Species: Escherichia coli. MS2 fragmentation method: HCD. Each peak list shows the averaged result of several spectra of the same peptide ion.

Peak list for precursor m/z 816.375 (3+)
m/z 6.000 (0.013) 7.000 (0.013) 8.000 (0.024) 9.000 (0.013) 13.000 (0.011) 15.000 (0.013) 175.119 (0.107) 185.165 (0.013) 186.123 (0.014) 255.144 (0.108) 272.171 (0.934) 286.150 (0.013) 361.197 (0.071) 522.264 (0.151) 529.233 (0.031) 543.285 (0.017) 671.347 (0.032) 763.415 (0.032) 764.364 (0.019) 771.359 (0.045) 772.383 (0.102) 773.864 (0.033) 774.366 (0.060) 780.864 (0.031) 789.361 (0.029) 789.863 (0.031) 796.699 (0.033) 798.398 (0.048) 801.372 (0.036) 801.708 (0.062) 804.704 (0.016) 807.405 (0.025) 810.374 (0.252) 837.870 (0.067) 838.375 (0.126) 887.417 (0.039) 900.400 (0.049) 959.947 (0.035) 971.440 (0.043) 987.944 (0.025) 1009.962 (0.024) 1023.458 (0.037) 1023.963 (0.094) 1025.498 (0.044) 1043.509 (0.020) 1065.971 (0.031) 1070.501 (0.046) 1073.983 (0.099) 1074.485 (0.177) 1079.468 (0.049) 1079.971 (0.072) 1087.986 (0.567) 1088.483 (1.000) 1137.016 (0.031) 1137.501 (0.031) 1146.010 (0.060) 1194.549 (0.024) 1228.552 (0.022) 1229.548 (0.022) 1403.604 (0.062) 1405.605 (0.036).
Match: REN(+0.98)ELEEAVMSDRDTGAAAEPR
Match confidence: confident, 98%
Competing matches: none
Mods: deamidation on N3 | Monoisotopic mass: 2446.1030 Da | Intensity explained: 64% | Bond coverage: 11 of 21 | Protein match: Translation initiation factor IF-2 (infB, P0A705)
Assigned peaks: 175.12: y1 | 255.14: y2-NH3 | 272.17: y2 | 286.15: b2 | 522.26: y10^2 | 543.29: y5 | 671.35: y7 | 772.38: y8 | 773.86: y15^2 | 774.37: y15^2 iso1 | 780.86: b13^2 | 810.37: precursor-H2O^3 | 838.38: b14^2 | 887.42: y9 | 1023.96: b19^2 | 1025.50: y10-H2O | 1043.51: y10 | 1079.47: b20-H2O^2 | 1079.97: b20-NH3^2 | 1088.48: b20^2 | 1137.02: b21^2 | 1137.50: y21-NH3^2 | 1146.01: y21^2 | 1228.55: y12-NH3 | 1229.55: y12-NH3 iso1